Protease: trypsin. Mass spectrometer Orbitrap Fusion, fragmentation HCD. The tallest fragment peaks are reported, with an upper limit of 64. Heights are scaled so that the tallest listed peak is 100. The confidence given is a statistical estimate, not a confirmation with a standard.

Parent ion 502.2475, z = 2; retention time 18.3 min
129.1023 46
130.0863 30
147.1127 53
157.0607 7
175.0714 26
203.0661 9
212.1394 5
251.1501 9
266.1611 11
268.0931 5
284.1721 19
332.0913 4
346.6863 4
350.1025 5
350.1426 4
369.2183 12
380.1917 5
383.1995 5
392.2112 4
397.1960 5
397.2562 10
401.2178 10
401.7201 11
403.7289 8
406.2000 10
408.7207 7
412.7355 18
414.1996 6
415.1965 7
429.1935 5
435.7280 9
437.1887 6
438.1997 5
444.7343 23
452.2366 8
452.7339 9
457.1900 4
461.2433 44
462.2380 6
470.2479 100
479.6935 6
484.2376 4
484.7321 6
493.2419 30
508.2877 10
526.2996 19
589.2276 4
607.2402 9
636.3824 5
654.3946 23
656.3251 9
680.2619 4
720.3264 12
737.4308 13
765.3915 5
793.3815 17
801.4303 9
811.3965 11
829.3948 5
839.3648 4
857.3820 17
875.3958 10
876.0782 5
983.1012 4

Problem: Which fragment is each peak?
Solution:
  147.1127 y1 +K
  284.1721 y2 +H
  397.2562 y3 +L
  526.2996 y4 +E
  654.3946 y5 +K
  801.4303 y6 +M[Oxidation]
  401.2178 y6 2+
  444.7343 y7 2+ +S
  203.0661 b2 +DS
  350.1025 b3 +M[Oxidation]
  607.2402 b5 +KE
  720.3264 b6 +L
  857.3820 b7 +H
  429.1935 b7 2+
  129.1023 y1-H2O
  130.0863 y1-NH3
  266.1611 y2-H2O
  508.2877 y4-H2O
  636.3824 y5-H2O
  737.4308 y6-CH4SO
  369.2183 y6-CH4SO 2+
  392.2112 y6-H2O 2+
  412.7355 y7-CH4SO 2+
  435.7280 y7-H2O 2+
  332.0913 b3-H2O
  414.1996 b4-CH4SO
  589.2276 b5-H2O
  656.3251 b6-CH4SO
  793.3815 b7-CH4SO
  839.3648 b7-H2O
  175.0714 a2
  470.2479 parent-CH4SO 2+
  493.2419 parent-H2O 2+
  251.1501 int(LH)
  380.1917 int(ELH)

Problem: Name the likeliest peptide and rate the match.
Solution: DSM[Oxidation]KELHK (confidence 99%)

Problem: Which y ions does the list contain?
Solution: y1, y2, y3, y4, y5, y6 and y7.

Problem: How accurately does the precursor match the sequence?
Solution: The deviation from the calculated m/z of 502.2475 is 0.0 ppm.

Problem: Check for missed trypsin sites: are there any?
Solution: No cut occurred after K4, so the count is 1.